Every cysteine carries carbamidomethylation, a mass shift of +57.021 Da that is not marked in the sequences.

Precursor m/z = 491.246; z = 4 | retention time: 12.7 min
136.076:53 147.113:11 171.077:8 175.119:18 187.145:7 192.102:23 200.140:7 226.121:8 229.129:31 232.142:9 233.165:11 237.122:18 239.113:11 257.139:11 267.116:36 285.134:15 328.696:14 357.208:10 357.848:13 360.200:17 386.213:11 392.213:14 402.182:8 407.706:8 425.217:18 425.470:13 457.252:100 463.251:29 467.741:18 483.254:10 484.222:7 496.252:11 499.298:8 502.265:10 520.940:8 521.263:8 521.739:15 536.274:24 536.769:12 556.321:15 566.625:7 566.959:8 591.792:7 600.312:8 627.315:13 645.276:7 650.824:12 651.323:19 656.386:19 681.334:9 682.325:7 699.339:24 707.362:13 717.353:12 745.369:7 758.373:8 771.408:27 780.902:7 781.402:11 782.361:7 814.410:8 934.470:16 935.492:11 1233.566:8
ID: YTHFLTQHYDAKPQGR
Conf.: very high, 99%
Mods: none; Calculated mass: 1960.9544 Da; Backbone bonds with an ion: 13 of 15; Protein match: Angiogenin (ANG, P03950); Species: Homo sapiens; Order not fixed by the main ion series: T6-Q7, A11-K12
Ion assignments: Y immonium 136.076, y1 175.119, int(AK) 200.140, int(PQ) 226.121, y4²⁺ 229.129, y2 232.142, a2 237.122, int(TH) 239.113, int(HF-CO) 257.139, int(HF) 285.134, y6²⁺ 328.696, y9³⁺ 357.848, y3 360.200, y7²⁺ 386.213, b3 402.182, y14⁴⁺ 425.217, y14⁴⁺ M+1 425.470, y4 457.252, y8²⁺ 467.741, y13³⁺ 520.940, y9²⁺ 536.274, y14³⁺ 566.625, y14³⁺ M+1 566.959, y10-NH3²⁺ 591.792, y15³⁺ 600.312, b10-NH3²⁺ 645.276, y11²⁺ 650.824, y11²⁺ M+1 651.323, y6 656.386, y12²⁺ 707.362, b6-H2O 745.369, y7 771.408, y13²⁺ 780.902, y13²⁺ M+1 781.402, y8 934.470

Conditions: The specimen is from Homo sapiens. Recorded for this sample: material: dermis (de-epithelialized skin); extract: 0.5 M sodium chloride (loosely bound ECM fraction). Proteins were digested with trypsin. Source instrument: Q Exactive.